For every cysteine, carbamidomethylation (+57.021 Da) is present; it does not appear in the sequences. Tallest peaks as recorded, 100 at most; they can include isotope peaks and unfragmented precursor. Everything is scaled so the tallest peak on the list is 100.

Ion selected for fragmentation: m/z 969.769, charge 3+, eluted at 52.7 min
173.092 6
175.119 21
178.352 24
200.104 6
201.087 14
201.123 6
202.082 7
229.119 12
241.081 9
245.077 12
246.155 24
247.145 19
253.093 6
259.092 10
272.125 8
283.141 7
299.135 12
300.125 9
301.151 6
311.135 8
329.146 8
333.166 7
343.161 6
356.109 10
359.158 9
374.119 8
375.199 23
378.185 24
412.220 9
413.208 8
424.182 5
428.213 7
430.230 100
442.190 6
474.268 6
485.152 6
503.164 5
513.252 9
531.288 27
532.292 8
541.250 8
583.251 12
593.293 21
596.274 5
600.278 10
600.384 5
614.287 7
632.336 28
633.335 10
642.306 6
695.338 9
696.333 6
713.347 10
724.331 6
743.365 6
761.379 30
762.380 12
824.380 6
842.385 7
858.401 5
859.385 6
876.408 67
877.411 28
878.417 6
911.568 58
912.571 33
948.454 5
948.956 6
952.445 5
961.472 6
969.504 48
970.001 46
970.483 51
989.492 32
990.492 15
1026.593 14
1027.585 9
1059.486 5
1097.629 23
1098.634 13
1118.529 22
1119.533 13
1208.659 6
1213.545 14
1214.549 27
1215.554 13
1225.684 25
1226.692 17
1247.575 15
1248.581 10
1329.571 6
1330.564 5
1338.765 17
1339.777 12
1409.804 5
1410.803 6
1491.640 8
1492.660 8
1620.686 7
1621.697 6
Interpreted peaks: 175.119 y1, 246.155 y2, 375.199 y3, 474.268 y4, 531.288 y5, 632.336 y6, 761.379 y7, 876.408 y8, 989.492 y9, 1118.529 y10, 1247.575 y11, 1491.640 y13, 1620.686 y14, 201.087 b2, 272.125 b3, 359.158 b4, 1059.486 b11, 743.365 y7-H2O, 858.401 y8-H2O, 859.385 y8-NH3, 442.190 b5-H2O, 713.347 b8-H2O, 842.385 b9-H2O, 173.092 a2, 311.135 internal-EAQ-H2O, 329.146 internal-EAQ, 356.109 internal-EED-H2O, 374.119 internal-EED, 428.213 internal-VEAQ, 503.164 internal-EEDE, 532.292 y5 13C, 633.335 y6 13C, 762.380 y7 13C, 877.411 y8 13C, 878.417 y8 13C2, 990.492 y9 13C, 1119.533 y10 13C, 1248.581 y11 13C, 1621.697 y14 13C
Best match: AEASTATVEAQVEEDEEEIDETGVEAR
P(correct): 0.99
Share of listed intensity explained: 38%
Cleavages seen: 17 of 26
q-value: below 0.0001
Precursor neutral mass: 2906.285 Da
Order not fixed by the main ion series: A1-E2, T5-Q11, V12-E13, D15-E16

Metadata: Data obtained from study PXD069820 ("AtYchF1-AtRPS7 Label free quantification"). Material from Arabidopsis thaliana was analysed. Recorded for this sample: material: whole seedlings; time: 11 days old. Protein digestion was performed with trypsin. Mass spectrometer: Orbitrap Fusion Lumos. Fragmentation method: HCD.